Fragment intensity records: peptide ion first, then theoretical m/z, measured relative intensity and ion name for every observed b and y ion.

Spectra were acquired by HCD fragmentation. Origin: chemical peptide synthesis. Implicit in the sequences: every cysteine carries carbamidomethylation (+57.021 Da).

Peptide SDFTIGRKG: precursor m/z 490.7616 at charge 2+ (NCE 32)
203.066 240 b2
204.134 230 y2
265.674 30 y5(2+)
316.198 120 y6(2+)
350.135 120 b3
360.235 40 y3
389.732 290 y7(2+)
417.257 639 y4
447.246 110 y8(2+)
451.182 120 b4
530.341 779 y5
631.389 999 y6
778.457 380 y7
893.484 40 y8

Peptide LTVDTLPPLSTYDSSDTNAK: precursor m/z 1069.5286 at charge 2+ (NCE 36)
147.113 130 y1
215.139 400 b2
218.150 120 y2
332.193 140 y3
429.234 120 b4
433.241 260 y4
530.282 200 b5
548.267 130 y5
635.299 130 y6
699.823 60 y13(2+)
722.332 380 y7
748.349 519 y14(2+)
837.358 220 y8
1000.422 180 y9
1101.469 150 y10
1188.501 270 y11
1301.586 110 y12
1398.638 310 y13
1495.691 999 y14

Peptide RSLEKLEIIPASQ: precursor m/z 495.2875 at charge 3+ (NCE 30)
147.076 999 y1
234.108 370 y2
307.685 10 b5(2+)
357.224 40 b3
364.227 60 b6(2+)
402.198 80 y4
428.748 70 b7(2+)
485.290 320 b8(2+)
486.267 110 b4
541.832 360 b9(2+)
590.358 70 b10(2+)
614.362 60 b5
620.861 40 y11(2+)
625.877 180 b11(2+)
669.393 90 b12(2+)
727.446 30 b6
856.489 60 b7
969.573 70 b8
1082.657 110 b9

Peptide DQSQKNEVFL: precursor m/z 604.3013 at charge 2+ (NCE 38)
132.102 410 y1
244.093 999 b2
279.170 979 y2
331.125 180 b3
351.164 40 b6(2+)
415.686 90 b7(2+)
459.183 100 b4
465.220 30 b8(2+)
587.278 310 b5
701.321 220 b6
749.419 20 y6
830.364 549 b7
929.432 90 b8

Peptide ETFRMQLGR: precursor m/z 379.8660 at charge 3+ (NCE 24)
173.116 13 y3(2+)
175.119 216 y1
232.140 513 y2
345.224 878 y3
380.716 742 y6(2+)
454.250 999 y7(2+)
473.283 216 y4
504.774 351 y8(2+)
604.324 189 y5

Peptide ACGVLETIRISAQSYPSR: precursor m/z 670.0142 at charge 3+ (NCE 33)
175.119 50 y1
232.075 180 b2
289.096 160 b3
359.204 50 y3
388.165 50 b4
522.267 20 y4
582.810 20 y10(2+)
609.299 40 y5
639.352 50 y11(2+)
689.875 220 y12(2+)
737.358 30 y6
754.397 330 y13(2+)
808.395 40 y7
810.939 729 y14(2+)
860.473 140 y15(2+)
888.984 999 y16(2+)
895.427 50 y8
968.999 40 y17(2+)
1008.511 30 y9

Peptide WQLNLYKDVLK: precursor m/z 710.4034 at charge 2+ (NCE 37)
147.113 584 y1
260.197 404 y2
315.145 999 b2
359.265 225 y3
428.229 146 b3
474.292 382 y4
496.792 22 y8(2+)
531.274 22 b8(2+)
542.272 56 b4
553.334 22 y9(2+)
602.387 337 y5
637.351 22 b10(2+)
655.356 67 b5
765.451 382 y6
878.535 191 y7
946.515 11 b7
992.578 314 y8
1061.542 90 b8
1105.662 427 y9
1160.610 34 b9
1233.720 56 y10

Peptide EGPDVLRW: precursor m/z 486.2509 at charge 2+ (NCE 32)
187.071 20 b2
205.097 90 y1
361.198 390 y2
384.206 70 b7(2+)
393.219 599 y6(2+)
399.151 10 b4
421.730 30 y7(2+)
474.282 999 y3
573.351 519 y4
688.378 649 y5
767.405 40 b7
785.430 180 y6
842.452 100 y7

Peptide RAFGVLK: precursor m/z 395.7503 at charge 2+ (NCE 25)
147.113 569 y1
260.197 240 y2
375.214 10 b3
432.235 190 b4
531.304 999 b5
563.355 10 y5
634.392 20 y6
644.388 789 b6

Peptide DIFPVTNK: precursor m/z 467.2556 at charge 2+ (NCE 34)
147.113 80 y1
229.118 460 b2
261.156 180 y2
279.666 400 y5(2+)
353.200 150 y6(2+)
362.203 519 y3
376.187 20 b3
461.272 160 y4
558.325 999 y5
705.393 470 y6

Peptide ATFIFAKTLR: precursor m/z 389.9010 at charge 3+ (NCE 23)
173.092 230 b2
175.119 20 y1
259.176 10 y4(2+)
288.203 10 y2
294.695 20 y5(2+)
368.229 370 y6(2+)
389.251 90 y3
424.771 330 y7(2+)
498.305 999 y8(2+)
517.346 50 y4
548.829 370 y9(2+)
588.383 80 y5
735.451 170 y6
848.535 30 y7

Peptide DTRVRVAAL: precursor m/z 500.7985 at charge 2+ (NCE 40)
132.102 160 y1
203.139 100 y2
217.082 30 b2
314.680 70 b5(2+)
373.183 20 b3
392.761 30 y7(2+)
399.733 30 b7(2+)
435.251 30 b8(2+)
443.285 999 y8(2+)
529.346 50 y5
628.414 120 y6

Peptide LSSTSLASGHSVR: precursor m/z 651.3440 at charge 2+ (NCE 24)
175.119 70 y1
201.123 90 b2
274.187 30 y2
288.155 10 b3
361.219 100 y3
389.203 30 b4
457.246 50 y9(2+)
476.235 60 b5
498.278 70 y4
507.770 110 y10(2+)
551.286 450 y11(2+)
555.300 190 y5
589.319 50 b6
594.802 250 y12(2+)
642.332 999 y6
660.356 40 b7
713.369 559 y7
747.388 10 b8
826.453 220 y8
913.485 220 y9
941.469 40 b10
1014.533 70 y10
1028.501 20 b11
1101.565 100 y11
1127.569 30 b12
1188.597 20 y12